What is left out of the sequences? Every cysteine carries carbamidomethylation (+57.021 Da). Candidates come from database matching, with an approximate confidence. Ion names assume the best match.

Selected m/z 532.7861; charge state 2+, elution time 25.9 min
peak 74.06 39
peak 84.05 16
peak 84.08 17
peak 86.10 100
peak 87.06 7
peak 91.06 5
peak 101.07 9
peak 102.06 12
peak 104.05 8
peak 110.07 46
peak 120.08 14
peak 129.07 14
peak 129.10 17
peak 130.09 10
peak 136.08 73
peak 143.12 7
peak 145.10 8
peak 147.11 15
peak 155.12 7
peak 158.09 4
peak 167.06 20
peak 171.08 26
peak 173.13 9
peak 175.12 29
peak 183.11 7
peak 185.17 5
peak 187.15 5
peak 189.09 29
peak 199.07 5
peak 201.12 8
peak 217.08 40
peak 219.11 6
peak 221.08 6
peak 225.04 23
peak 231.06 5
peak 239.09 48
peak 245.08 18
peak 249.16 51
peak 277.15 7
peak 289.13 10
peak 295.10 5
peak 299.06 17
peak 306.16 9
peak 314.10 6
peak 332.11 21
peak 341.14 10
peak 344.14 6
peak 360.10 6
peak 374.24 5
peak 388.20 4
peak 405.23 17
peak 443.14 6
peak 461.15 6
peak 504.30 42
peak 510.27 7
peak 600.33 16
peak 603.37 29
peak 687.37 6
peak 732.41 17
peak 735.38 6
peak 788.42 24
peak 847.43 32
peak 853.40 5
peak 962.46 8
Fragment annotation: 147.11 = y1, 374.24 = y3, 600.33 = y5, 687.37 = y6, 788.42 = y7, 277.15 = b2, 129.10 = y1-H2O, 130.09 = y1-NH3, 249.16 = a2, 341.14 = PEN internal, 74.06 = imm T, 84.05 = imm E-H2O, 84.08 = imm K-NH3, 86.10 = imm L/I, 87.06 = imm N, 102.06 = imm E, 136.08 = imm Y
Putative peptide: YITSPENLK, confident
Modified residues: none
Elemental formula: C48H77N11O16
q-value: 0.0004
Precursor neutral mass: 1063.558 Da
Stretches of unproven order: Y1-I2, P5-E6, N7-L8
Likely also present: TDDEVVVMR (2+, m/z 532.26): 175.12 = y1, 217.08 = b2, 306.16 = y2, 332.11 = b3, 405.23 = y3, 461.15 = b4, 504.30 = y4, 603.37 = y5, 732.41 = y6, 847.43 = y7, 962.46 = y8

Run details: Protease for the digest: trypsin. The peptide ions were fragmented by HCD.